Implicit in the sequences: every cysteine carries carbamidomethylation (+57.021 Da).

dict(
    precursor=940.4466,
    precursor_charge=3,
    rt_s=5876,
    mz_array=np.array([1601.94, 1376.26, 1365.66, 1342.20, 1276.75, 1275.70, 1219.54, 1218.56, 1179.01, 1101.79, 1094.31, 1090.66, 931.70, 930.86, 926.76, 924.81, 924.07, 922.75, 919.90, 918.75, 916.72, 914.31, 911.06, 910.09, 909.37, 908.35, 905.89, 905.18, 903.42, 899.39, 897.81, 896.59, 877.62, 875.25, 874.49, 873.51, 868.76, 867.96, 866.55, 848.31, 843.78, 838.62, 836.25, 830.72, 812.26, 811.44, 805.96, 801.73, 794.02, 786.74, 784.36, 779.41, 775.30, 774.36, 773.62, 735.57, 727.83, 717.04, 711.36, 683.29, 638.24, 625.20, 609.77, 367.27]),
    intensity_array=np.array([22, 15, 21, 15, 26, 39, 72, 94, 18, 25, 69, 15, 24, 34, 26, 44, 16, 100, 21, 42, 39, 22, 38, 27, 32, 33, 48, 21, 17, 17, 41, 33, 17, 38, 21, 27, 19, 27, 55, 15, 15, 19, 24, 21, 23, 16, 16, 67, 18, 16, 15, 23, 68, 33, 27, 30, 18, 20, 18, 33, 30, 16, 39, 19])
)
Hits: none found

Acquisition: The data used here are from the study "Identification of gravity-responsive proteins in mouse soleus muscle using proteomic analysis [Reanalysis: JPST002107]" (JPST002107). This one is from Mus musculus. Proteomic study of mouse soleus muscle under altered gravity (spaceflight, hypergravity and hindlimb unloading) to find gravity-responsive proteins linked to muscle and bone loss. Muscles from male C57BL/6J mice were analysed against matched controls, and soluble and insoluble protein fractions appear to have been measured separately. Digestion: trypsin. Measurements were performed with LTQ Orbitrap Elite as the instrument. Fragment tolerance: 0.5 m/z.